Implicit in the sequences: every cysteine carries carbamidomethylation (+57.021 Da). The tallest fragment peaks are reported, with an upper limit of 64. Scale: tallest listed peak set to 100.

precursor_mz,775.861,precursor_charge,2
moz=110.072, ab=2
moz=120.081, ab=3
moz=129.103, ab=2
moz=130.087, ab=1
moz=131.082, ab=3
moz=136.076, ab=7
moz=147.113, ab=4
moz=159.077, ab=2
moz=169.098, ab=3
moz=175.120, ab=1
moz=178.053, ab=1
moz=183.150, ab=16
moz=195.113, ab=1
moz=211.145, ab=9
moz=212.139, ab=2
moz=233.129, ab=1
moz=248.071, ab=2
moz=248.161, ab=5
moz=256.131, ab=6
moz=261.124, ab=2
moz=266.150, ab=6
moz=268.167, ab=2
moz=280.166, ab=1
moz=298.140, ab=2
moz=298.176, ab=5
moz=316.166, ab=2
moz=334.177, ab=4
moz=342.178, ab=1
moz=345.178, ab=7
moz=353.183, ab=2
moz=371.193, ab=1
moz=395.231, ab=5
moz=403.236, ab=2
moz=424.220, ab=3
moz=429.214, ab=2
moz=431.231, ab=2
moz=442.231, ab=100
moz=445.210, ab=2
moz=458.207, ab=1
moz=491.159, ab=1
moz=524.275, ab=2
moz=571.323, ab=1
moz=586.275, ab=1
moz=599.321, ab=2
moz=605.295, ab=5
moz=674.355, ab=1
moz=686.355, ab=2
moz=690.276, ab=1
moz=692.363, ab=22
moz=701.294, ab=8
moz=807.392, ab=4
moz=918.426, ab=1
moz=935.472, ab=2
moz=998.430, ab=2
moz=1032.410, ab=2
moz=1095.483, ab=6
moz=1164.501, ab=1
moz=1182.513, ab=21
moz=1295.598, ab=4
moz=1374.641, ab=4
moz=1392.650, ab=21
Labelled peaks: 120.081 -> imm F | 129.103 -> y1-H2O | 130.087 -> y1-NH3 | 131.082 -> a2 | 147.113 -> y1 | 159.077 -> b2 | 248.161 -> y2 | 256.131 -> b3 | 280.166 -> internal-PLS-H2O | 298.140 -> internal-PAE | 298.176 -> internal-PLS | 395.231 -> y3 | 445.210 -> internal-PAEF | 458.207 -> internal-PLSC | 491.159 -> internal-SCQD | 524.275 -> y4 | 674.355 -> y6-H2O | 692.363 -> y6 | 701.294 -> internal-PLSCQD | 807.392 -> y7 | 918.426 -> y8-NH3 | 1095.483 -> y9 | 1164.501 -> y10-H2O | 1182.513 -> y10 | 1295.598 -> y11 | 1374.641 -> y12-H2O | 1392.650 -> y12
Possible sequences:
* SAPLSCQDPAEFTK [99%]
Share of listed intensity explained: 41% | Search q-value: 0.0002 | Protein match: Tripeptidyl aminopeptidase (tap1, A0ABY3YX68) | Protein's organism: Streptomyces rimosus | Observed mass: 1549.707 Da

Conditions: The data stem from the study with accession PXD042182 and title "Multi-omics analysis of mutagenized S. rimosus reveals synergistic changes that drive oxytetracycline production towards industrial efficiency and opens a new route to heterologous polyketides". Sample organism: Streptomyces rimosus subsp. rimosus. Sample details: material: cells. Proteolytic enzyme: trypsin. Acquisition was done on Q Exactive HF. Multiply charged fragments may be listed at their singly charged m/z, since the data were charge-deconvoluted.